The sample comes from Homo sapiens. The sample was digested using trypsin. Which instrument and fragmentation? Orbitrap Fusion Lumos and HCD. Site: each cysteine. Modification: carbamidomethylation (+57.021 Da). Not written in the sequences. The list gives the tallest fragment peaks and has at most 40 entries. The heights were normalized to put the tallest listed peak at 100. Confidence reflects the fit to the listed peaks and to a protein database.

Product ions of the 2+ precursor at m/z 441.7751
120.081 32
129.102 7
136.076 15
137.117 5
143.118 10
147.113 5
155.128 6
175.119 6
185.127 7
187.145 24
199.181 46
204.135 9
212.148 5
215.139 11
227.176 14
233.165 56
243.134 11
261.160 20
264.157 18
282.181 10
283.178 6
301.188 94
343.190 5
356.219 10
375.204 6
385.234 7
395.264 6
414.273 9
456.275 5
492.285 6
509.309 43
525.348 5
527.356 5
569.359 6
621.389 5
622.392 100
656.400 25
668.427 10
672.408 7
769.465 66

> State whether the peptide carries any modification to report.
Yes. The peptide carries the following: a heavy SILAC label on R7.

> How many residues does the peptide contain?
It contains 7 residues.

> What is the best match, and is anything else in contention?
- IFINLPR(+10) [99%]

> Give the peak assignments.
120.081: imm F
185.127: y(1)
233.165: a(2)
261.160: b(2)
282.181: y(2)
375.204: int. FIN
385.234: y(6)++
395.264: y(3)
492.285: y(4)-NH3
509.309: y(4)
622.392: y(5)
769.465: y(6)

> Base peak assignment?
mz=622.392; ion=y(5); description=the last 5 residues (INLPR), charge 1+

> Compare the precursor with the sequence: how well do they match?
The m/z should be 441.7754 in theory, so the error is -0.7 ppm.

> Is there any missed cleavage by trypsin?
No missed sites.

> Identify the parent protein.
Thioredoxin-like protein 1 (TXNL1, O43396), residues 196 to 202.